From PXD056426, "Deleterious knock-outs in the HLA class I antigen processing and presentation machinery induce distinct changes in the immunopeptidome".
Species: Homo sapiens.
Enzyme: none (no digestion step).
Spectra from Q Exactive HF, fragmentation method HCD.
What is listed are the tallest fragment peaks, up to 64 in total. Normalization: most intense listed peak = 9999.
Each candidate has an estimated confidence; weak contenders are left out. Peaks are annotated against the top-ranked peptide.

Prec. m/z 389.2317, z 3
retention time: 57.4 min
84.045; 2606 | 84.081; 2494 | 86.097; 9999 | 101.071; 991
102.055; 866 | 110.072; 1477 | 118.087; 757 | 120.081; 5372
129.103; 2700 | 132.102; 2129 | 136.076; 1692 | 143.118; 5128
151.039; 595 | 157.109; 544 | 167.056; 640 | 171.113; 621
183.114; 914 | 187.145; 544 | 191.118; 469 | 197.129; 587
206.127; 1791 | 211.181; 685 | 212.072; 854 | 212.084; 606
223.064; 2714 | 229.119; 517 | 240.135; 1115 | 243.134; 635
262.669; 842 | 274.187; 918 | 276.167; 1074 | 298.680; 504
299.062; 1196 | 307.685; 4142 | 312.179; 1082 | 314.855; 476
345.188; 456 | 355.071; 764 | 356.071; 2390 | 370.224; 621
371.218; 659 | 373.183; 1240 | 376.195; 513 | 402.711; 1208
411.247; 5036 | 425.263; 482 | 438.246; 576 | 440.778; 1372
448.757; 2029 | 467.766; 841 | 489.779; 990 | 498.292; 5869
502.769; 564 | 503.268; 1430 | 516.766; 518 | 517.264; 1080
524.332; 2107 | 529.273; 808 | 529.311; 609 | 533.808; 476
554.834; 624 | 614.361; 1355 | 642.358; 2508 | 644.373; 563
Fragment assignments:
* 86.097 = immonium L/I
* 498.292 = y8++
* 143.118 = a2
* 411.247 = y3
* 642.358 = b6
* 524.332 = y4
* 206.127 = y3++
* 110.072 = immonium H
* 440.778 = y7++
* 614.361 = a6
* 489.779 = y8-NH3++
* 274.187 = y2
* 262.669 = y4++
* 529.273 = b5
* 118.087 = y1
* 554.834 = y9++
* 171.113 = b2
* 370.224 = y9+++
* 438.246 = b8-NH3++
* 229.119 = internal LD
Shortlist:
1. GLDRSLLHRV (very strong, 99%)
Chemical formula: C50H88N18O14; Theoretical neutral mass: 1164.6727 Da; Matched intensity: 45%; Backbone bonds with an ion: 8 of 9; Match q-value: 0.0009; Taxon: Homo sapiens; Precursor neutral mass: 1164.673 Da